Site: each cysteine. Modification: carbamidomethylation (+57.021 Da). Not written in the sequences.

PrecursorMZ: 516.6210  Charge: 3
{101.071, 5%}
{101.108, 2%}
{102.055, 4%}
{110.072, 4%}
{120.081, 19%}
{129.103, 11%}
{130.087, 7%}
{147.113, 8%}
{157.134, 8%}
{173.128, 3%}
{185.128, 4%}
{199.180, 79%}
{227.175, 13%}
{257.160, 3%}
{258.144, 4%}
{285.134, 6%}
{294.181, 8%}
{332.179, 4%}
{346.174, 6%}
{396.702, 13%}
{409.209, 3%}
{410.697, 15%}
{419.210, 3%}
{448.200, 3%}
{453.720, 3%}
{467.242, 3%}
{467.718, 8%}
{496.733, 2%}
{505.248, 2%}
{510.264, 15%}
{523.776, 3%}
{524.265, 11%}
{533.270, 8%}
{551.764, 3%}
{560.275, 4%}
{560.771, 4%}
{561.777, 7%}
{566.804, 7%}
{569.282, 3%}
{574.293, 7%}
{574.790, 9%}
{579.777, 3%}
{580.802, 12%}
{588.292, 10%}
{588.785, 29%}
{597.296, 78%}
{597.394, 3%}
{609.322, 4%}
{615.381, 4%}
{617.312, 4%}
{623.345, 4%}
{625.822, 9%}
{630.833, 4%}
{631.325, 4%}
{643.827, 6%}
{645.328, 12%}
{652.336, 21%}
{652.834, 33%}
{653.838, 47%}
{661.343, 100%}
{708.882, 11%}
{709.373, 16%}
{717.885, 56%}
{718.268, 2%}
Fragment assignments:
147.11 y1 +K
615.38 y5
505.25 y8++ +NE[Cation:Ca]I
569.28 y9++ +Q
625.82 y10++ +I
661.34 y11++ +A
717.89 y12++ +I
227.18 b2 +II
129.10 y1-H2O
130.09 y1-NH3
257.16 y2-H2O
258.14 y2-NH3
560.28 y9-H2O++
560.77 y9-NH3++
617.31 y10-NH3++
652.34 y11-H2O++
652.83 y11-NH3++
708.88 y12-H2O++
709.37 y12-NH3++
199.18 a2
157.13 internal IA-CO
185.13 internal IA
101.07 imm Q
101.11 imm K
Rank 1: IIAIQNEILNLQK + a calcium ion in place of two protons (+37.947 Da) (site open)
Assignment confidence: very likely
From protein: Leucine-rich repeat-containing protein DDB_G0290503 isoform X1 (LOC106569441, A0ABM3CUI0)
Taxon: Salmo salar
Neutral mass: 1546.841 Da

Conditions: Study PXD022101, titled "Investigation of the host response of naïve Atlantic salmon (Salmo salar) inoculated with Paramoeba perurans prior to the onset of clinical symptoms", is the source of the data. The origin of the sample is Salmo salar. Conditions of this sample: material: blood serum. The peptides come from proteins digested with trypsin. Run on Q Exactive, fragmented with HCD.